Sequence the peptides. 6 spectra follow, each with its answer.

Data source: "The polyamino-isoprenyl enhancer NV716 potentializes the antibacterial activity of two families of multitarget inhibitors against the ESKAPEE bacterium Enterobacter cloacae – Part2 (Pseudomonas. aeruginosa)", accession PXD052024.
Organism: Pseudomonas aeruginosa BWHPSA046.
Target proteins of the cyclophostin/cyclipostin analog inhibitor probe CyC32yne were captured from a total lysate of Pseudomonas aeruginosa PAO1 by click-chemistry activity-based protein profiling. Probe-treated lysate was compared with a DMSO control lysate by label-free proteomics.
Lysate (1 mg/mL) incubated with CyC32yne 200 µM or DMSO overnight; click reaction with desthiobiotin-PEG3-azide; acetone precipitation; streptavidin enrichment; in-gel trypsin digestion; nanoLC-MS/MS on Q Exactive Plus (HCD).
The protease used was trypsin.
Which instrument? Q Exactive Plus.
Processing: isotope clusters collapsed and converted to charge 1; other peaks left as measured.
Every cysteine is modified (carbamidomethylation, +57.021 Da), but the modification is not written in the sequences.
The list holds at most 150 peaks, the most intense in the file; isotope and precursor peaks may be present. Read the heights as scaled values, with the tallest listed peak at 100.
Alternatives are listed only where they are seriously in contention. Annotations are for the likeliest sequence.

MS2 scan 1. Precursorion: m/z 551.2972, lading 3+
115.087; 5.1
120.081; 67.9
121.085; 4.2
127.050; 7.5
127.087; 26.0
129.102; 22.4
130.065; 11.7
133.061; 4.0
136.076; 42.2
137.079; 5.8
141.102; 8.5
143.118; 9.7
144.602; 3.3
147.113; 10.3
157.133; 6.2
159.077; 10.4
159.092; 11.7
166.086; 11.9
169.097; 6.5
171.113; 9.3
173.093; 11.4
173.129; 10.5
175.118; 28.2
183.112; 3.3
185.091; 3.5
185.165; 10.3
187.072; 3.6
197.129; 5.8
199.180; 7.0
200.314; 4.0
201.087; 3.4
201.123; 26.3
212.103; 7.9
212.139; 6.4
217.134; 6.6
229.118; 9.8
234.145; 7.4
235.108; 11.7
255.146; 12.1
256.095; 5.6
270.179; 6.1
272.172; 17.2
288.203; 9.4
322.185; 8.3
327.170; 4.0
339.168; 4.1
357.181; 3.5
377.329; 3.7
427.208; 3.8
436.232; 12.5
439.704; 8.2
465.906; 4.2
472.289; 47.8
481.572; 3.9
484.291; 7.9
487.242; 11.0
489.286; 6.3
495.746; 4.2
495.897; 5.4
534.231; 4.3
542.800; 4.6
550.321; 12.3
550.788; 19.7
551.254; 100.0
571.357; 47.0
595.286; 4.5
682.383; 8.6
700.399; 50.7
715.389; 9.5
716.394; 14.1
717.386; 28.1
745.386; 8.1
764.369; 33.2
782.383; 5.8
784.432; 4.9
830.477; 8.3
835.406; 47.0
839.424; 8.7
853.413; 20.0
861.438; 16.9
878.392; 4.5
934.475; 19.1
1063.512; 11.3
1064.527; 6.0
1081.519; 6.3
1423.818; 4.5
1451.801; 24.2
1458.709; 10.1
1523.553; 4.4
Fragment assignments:
175.118: y1 +R
272.172: y2 +P
472.289: y4 +SL
571.357: y5 +V
700.399: y6 +E
1451.801: y14
201.087: b2 +EA
357.181: b4 +GV
782.383: b8
853.413: b9 +A
427.208: b9(2+)
1081.519: b11 +VE
255.146: y2-NH3
682.383: y6-H2O
717.386: y14-H2O(2+)
339.168: b4-H2O
764.369: b8-H2O
835.406: b9-H2O
934.475: b10-H2O
1063.512: b11-H2O
173.093: a2
143.118: internal AV-CO
159.077: internal DA-CO
171.113: internal AV
173.129: internal SL-CO
183.112: internal SL-H2O
187.072: internal DA
201.123: internal SL
229.118: internal VE
Putative peptide: EAGVRPGDAVEVSLPR (secure)
PTMs: none
Matched intensity: 43%
Bond coverage: 9 of 15
From protein: Pyochelin synthetase PchE (pchE, G3XCV2)

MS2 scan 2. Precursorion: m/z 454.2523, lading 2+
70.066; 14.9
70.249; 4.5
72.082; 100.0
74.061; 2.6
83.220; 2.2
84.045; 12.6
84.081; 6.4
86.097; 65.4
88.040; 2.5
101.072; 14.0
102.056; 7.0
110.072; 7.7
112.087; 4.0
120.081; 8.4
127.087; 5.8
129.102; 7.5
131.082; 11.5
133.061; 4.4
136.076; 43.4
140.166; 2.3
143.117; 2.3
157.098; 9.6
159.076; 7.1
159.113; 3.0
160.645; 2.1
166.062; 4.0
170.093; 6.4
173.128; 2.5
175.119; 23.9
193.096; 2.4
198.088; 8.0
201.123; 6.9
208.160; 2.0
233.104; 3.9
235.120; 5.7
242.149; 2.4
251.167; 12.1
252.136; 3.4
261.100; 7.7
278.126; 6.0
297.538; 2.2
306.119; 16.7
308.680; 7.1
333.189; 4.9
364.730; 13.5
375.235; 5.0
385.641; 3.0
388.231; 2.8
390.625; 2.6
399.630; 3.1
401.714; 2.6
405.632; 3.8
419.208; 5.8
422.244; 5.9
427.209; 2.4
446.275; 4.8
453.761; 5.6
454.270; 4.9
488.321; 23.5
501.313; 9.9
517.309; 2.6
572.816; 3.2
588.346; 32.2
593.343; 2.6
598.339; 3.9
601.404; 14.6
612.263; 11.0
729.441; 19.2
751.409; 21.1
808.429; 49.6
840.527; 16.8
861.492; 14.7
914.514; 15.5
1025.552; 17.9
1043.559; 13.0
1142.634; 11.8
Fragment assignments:
175.119: y1 +R
388.231: y3 +NV
501.313: y4 +L
588.346: y5 +S
751.409: y6 +Y
808.429: y7 +G
157.098: b2 +VG
129.102: a2
173.128: internal SL-CO
201.123: internal SL
72.082: immonium V
86.097: immonium L/I
112.087: immonium R-NH3
136.076: immonium Y
Putative peptide: VGYSLNVR (secure)
PTMs: none
Matched intensity: 46%
Bond coverage: 6 of 7
From protein: Exopolyphosphatase (ppx, Q9S605)

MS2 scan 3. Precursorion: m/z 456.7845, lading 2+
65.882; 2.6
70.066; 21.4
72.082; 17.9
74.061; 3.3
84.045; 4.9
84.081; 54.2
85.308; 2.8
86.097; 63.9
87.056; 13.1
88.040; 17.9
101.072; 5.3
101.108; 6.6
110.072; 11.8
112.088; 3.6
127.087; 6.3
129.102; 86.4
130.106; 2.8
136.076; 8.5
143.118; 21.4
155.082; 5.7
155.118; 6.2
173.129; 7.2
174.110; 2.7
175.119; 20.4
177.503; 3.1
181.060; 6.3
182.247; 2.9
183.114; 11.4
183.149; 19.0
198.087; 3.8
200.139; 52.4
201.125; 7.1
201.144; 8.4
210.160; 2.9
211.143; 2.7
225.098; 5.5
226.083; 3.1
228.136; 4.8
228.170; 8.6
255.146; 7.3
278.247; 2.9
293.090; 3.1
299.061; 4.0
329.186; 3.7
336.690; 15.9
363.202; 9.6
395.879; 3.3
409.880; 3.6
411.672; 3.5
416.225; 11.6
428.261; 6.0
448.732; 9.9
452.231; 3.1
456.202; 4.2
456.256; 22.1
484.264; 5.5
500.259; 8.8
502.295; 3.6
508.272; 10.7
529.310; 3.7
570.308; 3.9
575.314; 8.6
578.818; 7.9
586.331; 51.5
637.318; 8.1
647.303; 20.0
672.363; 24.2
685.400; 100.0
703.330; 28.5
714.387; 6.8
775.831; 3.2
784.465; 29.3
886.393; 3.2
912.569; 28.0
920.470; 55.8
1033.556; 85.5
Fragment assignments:
175.119: y1 +R
416.225: y4 +GSP
529.310: y5 +I
586.331: y6 +G
685.400: y7 +V
784.465: y8 +V
228.170: b2 +KV
255.146: y2-NH3
210.160: b2-H2O
211.143: b2-NH3
101.108: a1
228.136: internal GIG
70.066: immonium P
72.082: immonium V
84.081: immonium K-NH3
86.097: immonium L/I
112.088: immonium R-NH3
Putative peptide: KVVGIGSPR (secure)
PTMs: none
Matched intensity: 36%
Bond coverage: 6 of 8
From protein: NADH-quinone oxidoreductase subunit G (nuoG, Q9I0J6)

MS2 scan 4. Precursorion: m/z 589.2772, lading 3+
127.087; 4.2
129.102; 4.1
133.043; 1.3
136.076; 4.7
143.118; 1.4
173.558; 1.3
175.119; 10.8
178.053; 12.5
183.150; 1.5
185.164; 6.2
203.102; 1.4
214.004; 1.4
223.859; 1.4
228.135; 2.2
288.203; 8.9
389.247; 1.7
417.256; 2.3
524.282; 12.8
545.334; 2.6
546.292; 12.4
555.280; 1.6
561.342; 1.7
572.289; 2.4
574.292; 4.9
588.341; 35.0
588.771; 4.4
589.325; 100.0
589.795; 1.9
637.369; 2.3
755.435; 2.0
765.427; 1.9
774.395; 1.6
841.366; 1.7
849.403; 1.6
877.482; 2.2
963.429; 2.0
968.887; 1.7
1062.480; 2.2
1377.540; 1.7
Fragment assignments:
175.119: y1 +R
524.282: y4 +FTT
637.369: y5 +L
765.427: y6 +Q
841.366: b8
183.150: a2
133.043: immonium C(cam)
Putative peptide: LPNDQTGDCQLFTTR (probable)
PTMs: only the fixed ones
Matched intensity: 12%
Bond coverage: 5 of 14
From protein: D-amino acid dehydrogenase 1 (dadA1, Q9HTQ0)

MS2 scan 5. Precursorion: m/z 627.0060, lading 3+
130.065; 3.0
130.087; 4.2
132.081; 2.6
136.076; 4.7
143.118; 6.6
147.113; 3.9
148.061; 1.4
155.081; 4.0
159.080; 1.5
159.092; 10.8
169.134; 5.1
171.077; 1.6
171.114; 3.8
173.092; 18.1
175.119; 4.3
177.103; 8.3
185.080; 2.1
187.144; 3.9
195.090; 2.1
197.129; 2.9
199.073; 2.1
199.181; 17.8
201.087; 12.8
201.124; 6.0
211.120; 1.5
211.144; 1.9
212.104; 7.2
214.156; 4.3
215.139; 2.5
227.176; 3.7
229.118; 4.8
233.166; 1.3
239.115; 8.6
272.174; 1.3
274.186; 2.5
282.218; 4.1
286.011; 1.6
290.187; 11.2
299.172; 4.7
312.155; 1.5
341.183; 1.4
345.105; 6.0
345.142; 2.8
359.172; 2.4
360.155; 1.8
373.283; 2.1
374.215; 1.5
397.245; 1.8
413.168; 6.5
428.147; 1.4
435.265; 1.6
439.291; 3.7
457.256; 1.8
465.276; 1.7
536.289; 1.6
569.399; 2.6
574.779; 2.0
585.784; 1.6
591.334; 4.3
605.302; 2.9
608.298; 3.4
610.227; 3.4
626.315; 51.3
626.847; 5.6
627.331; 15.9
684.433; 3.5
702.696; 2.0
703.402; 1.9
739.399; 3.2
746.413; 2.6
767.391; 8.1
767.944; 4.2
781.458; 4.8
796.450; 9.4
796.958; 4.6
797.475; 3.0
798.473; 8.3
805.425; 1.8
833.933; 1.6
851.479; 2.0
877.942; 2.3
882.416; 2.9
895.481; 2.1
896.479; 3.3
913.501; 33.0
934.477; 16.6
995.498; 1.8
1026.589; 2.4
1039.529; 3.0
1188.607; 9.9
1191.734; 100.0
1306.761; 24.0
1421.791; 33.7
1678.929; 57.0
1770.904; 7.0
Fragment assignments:
175.119: y1 +R
272.174: y2 +P
797.475: y7
1191.734: y11
1306.761: y12 +D
1421.791: y13 +D
767.944: y14(2+) +I
796.450: y15(2+) +G
1678.929: y16 +S
201.087: b2 +AE
345.142: b4 +SG
851.479: y8-NH3
895.481: y17-H2O(2+)
173.092: a2
143.118: internal GI-CO
171.114: internal GI
199.181: internal LL-CO
201.124: internal ID-CO
211.144: internal PL
227.176: internal LL
229.118: internal ID
796.958: y15(2+) M+1
Putative peptide: AESGIDDPLLAGAQLRPR (secure)
PTMs: none
Matched intensity: 47%
Bond coverage: 9 of 17

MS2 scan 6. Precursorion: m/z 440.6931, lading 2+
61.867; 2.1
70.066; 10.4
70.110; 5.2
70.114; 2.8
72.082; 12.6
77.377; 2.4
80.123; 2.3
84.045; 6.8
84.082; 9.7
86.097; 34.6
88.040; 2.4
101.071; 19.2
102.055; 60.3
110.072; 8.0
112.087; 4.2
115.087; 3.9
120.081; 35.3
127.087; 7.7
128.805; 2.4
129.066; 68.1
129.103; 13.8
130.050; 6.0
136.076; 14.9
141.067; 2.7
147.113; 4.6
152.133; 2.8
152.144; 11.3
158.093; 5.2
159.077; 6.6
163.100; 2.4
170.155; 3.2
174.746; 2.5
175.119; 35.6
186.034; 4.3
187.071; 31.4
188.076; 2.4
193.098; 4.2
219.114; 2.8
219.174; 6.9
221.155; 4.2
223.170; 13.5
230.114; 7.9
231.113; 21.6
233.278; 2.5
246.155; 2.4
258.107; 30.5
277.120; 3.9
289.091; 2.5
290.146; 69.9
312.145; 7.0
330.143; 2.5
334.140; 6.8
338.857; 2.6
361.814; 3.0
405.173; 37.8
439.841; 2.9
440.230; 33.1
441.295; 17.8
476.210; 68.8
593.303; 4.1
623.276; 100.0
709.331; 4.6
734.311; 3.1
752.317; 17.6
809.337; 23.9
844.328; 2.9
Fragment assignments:
175.119: y1 +R
290.146: y2 +D
623.276: y5 +FAD
312.145: y5(2+)
752.317: y6 +E
809.337: y7 +G
129.066: b2 +AG
258.107: b3 +E
405.173: b4 +F
476.210: b5 +A
158.093: y1-NH3
734.311: y6-H2O
101.071: a2
230.114: a3
159.077: internal GE-CO
187.071: internal GE
334.140: internal GEF
84.045: immonium E-H2O
88.040: immonium D
102.055: immonium E
112.087: immonium R-NH3
120.081: immonium F
188.076: internal GE M+1
Putative peptide: AGEFADDR (secure)
PTMs: none
Matched intensity: 68%
Bond coverage: 7 of 7
From protein: Cytosol aminopeptidase (pepA, O68822)